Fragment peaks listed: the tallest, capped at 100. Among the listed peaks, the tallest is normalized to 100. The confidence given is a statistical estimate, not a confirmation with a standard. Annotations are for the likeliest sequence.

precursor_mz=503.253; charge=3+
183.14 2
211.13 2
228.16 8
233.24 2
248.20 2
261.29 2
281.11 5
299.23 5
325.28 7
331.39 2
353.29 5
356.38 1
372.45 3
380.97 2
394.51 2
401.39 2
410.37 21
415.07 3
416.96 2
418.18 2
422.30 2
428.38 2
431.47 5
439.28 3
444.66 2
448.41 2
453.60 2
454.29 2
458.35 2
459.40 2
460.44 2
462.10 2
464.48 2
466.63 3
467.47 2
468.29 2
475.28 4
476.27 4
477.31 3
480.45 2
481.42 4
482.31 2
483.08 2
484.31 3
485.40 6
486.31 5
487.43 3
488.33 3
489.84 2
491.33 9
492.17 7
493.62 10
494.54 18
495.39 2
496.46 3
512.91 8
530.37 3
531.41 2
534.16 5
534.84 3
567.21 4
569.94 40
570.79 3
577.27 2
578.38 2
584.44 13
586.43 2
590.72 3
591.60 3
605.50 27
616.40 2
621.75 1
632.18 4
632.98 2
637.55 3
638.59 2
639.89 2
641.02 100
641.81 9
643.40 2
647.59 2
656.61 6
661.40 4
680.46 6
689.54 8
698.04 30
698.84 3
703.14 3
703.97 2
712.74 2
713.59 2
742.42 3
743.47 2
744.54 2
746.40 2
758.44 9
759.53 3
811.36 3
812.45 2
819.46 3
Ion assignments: y3 475.28 | y4 661.40 | y7(2+) 512.91 | y8(2+) 569.94 | y9(2+) 605.50 | y10(2+) 641.02 | y11(2+) 698.04 | b2 228.16 | b3 299.23 | b5 484.31
ID: LNAANYTVWHYR
Probability correct: 99%
Mods: none
Chemical formula: C70H98N20O18
Share of listed intensity explained: 42%
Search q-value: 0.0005

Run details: Sample source (organism): Magallana gigas. Experimental condition: material: gill mitochondria; extract: phosphoprotein-enriched mitochondrial proteins. Protease for the digest: trypsin. The fragment scans are low resolution (about ±0.5 m/z).